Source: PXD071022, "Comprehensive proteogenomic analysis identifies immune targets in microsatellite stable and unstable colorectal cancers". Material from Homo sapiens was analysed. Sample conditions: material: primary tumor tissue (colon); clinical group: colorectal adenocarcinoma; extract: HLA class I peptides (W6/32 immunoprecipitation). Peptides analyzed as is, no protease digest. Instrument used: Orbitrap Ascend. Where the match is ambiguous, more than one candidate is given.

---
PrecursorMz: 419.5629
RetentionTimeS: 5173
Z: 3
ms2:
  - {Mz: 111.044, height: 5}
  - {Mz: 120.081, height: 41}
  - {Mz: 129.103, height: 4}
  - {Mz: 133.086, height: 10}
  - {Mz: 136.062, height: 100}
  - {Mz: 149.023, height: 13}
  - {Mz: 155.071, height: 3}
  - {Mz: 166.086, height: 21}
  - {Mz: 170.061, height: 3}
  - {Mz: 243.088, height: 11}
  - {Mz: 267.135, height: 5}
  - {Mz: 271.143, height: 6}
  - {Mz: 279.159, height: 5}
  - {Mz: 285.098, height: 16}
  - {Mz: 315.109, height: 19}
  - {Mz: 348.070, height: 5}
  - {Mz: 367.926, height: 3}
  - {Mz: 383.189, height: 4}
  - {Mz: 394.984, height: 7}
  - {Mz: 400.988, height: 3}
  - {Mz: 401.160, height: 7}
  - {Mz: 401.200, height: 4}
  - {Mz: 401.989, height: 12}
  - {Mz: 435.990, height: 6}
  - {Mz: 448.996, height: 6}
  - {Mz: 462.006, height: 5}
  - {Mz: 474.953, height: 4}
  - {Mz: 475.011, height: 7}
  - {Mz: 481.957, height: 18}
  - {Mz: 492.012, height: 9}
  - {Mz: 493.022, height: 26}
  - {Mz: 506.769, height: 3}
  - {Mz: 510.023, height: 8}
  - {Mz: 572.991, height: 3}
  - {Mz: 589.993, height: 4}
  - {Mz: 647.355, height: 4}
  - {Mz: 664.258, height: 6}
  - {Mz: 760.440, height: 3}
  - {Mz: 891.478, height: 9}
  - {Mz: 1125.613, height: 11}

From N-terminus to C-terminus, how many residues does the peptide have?
10 residues long.

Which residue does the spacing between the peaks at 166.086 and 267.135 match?
The interval measures 101.049 and matches threonine (T), residue mass 101.048.

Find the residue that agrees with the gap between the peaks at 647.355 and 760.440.
Gap of 113.085 observed, consistent with residue mass 113.084 for leucine or isoleucine (L/I).

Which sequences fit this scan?
KKFNELMVTF
Confidence in the match: 0.99
Competing matches: none

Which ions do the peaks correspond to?
120.081 is F immonium, 129.103 is b2²⁺, 166.086 is y1, 267.135 is y2, 647.355 is b5, 760.440 is b6, 891.478 is b7

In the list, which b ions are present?
b2, b5, b6 and b7.

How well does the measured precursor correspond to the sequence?
Since the calculated m/z is 419.5618, the error works out to +2.7 ppm.

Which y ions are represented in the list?
y1 and y2.

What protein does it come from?
NADPH-dependent 3-demethoxyubiquinone 3-hydroxylase, mitochondrial (COQ7, Q99807), residues 95 to 104.